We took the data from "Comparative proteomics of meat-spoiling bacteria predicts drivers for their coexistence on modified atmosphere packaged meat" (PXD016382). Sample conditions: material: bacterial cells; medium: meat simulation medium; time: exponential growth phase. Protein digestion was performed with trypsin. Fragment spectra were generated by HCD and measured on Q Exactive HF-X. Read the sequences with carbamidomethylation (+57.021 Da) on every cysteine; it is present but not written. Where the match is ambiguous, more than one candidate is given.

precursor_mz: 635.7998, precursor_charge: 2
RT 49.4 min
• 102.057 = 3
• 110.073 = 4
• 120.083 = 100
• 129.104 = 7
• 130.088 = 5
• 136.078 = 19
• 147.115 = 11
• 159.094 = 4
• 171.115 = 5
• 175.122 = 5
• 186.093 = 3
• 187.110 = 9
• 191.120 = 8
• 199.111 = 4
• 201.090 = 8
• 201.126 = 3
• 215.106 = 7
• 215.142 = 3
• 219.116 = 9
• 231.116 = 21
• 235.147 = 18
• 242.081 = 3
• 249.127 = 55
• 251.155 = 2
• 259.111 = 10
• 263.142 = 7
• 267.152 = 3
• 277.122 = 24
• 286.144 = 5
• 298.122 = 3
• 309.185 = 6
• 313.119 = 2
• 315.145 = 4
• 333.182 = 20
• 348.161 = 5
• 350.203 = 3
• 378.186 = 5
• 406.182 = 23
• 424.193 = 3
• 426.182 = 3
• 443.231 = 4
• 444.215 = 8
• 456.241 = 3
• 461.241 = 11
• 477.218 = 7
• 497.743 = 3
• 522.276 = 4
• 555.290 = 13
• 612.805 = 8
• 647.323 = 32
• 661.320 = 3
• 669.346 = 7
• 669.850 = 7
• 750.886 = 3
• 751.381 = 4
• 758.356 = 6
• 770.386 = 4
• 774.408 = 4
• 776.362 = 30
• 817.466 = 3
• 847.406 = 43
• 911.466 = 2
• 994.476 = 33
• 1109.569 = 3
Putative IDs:
1. EFFAEWQGEK, very strong, 99%
Chemical formula: C60H79N13O18; Monoisotopic mass: 1269.5666 Da; Precursor error: +14.5 ppm; Share of listed intensity explained: 69%; Cleavages seen: 7 of 9; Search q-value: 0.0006; From protein: HD domain-containing protein (CKN69_10995, A0A5F0MS25); Protein positions: 211-220; Neutral mass: 1269.585 Da
Ion assignments: 102.057: a1+ | 120.083: imm. F | 129.104: y1-H2O+ | 130.088: y1-NH3+ | 147.115: y1+ | 159.094: imm. W | 191.120: int FA-CO | 201.090: int AE | 219.116: int FA | 249.127: a2+ | 259.111: b2-H2O+ | 277.122: b2+ | 333.182: y3+ | 348.161: int FAE | 406.182: b3-H2O+ | 424.193: b3+ | 443.231: y4-H2O+ | 444.215: y4-NH3+ | 461.241: y4+ | 477.218: b4-H2O+ | 497.743: y8++ | 647.323: y5+ | 758.356: y6-H2O+ | 776.362: y6+ | 847.406: y7+ | 994.476: y8+